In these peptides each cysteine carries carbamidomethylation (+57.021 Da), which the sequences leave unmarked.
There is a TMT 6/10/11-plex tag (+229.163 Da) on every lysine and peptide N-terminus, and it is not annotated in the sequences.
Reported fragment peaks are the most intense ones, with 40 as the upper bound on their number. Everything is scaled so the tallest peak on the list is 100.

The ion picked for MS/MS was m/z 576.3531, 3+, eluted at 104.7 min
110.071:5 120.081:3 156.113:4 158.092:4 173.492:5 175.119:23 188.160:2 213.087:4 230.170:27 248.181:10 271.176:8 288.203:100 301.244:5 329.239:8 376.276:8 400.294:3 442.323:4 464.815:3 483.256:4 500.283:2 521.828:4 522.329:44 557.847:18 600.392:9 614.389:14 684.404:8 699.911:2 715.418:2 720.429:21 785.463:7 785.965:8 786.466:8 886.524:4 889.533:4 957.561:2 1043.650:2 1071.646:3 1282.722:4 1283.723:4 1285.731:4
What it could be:
#1 VLKEDALPDLR, probability 99%
Modifications: only the fixed ones
Calculated monoisotopic mass: 1726.0395 Da
Precursor error: -1.2 ppm
Explained intensity: 79%
Cleavages seen: 9 of 10
Protein match: Basigin (BSG, A0A0B8RT65)
Protein positions: 61-71
Precursor neutral mass: 1726.037 Da
Stretches of unproven order: P8-D9
Peak assignments:
110.071 5 unassigned
120.081 3 unassigned
156.113 4 unassigned
158.092 4 y1-NH3+
173.492 5 unassigned
175.119 23 y1+
188.160 2 unassigned
213.087 4 internal PD
230.170 27 cleaved tag
248.181 10 unassigned
271.176 8 y2-NH3+
288.203 100 y2+
301.244 5 a1+
329.239 8 b1+
376.276 8 unassigned
400.294 3 b3++
442.323 4 b2+
464.815 3 b4++
483.256 4 y4-NH3+
500.283 2 y4+
521.828 4 unassigned
522.329 44 b5++
557.847 18 b6++
600.392 9 internal LKE
614.389 14 b7++
684.404 8 y6+
699.911 2 y10++
715.418 2 internal LKED
720.429 21 b9++
785.463 7 unassigned
785.965 8 unassigned
786.466 8 unassigned
886.524 4 unassigned
889.533 4 unassigned
957.561 2 unassigned
1043.650 2 b5+
1071.646 3 unassigned
1282.722 4 unassigned
1283.723 4 unassigned
1285.731 4 y9+

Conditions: Sampled organism(s): Sus scrofa domesticus. Sample conditions: strain: Large White; material: myocardial tissue. Enzyme: trypsin. Acquisition: HCD on Orbitrap Fusion.